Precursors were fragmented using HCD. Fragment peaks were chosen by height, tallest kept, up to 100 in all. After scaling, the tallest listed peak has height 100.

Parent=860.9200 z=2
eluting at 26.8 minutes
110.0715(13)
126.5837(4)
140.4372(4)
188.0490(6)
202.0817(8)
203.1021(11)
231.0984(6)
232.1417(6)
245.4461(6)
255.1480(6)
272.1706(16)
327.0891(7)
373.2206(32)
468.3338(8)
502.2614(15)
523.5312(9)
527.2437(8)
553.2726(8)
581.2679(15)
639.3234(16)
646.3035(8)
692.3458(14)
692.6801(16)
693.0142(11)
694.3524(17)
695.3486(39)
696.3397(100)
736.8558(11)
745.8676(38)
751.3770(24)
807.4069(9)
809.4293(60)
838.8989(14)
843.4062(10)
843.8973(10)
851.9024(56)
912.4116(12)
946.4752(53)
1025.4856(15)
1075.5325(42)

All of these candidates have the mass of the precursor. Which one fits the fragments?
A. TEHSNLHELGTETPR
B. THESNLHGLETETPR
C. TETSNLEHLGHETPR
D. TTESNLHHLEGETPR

(C)

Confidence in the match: very high, 99%
Ions assigned:
H immonium: 110.0715
int(SN): 202.0817
a2: 203.1021
b2: 231.0984
y2-NH3: 255.1480
y2: 272.1706
y3: 373.2206
y4: 502.2614
y5: 639.3234
b6: 646.3035
y12²⁺: 695.3486
y6: 696.3397
y13-H2O²⁺: 736.8558
y13²⁺: 745.8676
y7: 809.4293
precursor-H2O²⁺: 851.9024
b8: 912.4116
y8: 946.4752
b9: 1025.4856
y9: 1075.5325